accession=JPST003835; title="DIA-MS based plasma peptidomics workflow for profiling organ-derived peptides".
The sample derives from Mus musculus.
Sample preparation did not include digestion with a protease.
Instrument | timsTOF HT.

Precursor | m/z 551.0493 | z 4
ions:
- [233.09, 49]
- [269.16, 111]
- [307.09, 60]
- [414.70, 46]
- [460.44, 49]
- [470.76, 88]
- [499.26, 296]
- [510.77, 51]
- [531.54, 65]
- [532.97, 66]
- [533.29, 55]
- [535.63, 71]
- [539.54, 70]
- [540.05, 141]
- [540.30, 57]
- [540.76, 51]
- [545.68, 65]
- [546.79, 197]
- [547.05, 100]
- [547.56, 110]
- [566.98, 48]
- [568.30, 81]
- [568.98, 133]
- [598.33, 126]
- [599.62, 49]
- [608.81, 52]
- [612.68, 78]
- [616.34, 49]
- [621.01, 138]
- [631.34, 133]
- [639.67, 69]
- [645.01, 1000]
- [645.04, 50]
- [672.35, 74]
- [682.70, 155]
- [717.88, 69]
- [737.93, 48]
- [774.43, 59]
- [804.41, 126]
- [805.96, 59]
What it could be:
1. GLRGDVWREFIKRFGDIH	highly likely, 90%
Modifications: none
Chemical formula: C101H153N31O25
Precursor mass error: +1.2 ppm
Matched intensity: 51%
Bond coverage: 6 of 17
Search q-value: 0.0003
Source protein: Long-chain fatty acid transport protein 2 (Slc27a2, O35488)
Location: 340-357
Taxon: Mus musculus
Residues the ladder does not order: G1-D5, W7-R8, E9-F10, I11-D16
Peak identities: 645.01 = b16+++, 499.26 = b5, 546.79 = precursor-NH3++++, 682.70 = b17+++, 631.34 = y10++, 598.33 = b6, 269.16 = y2, 470.76 = b8++, 568.30 = y13+++, 608.81 = b10++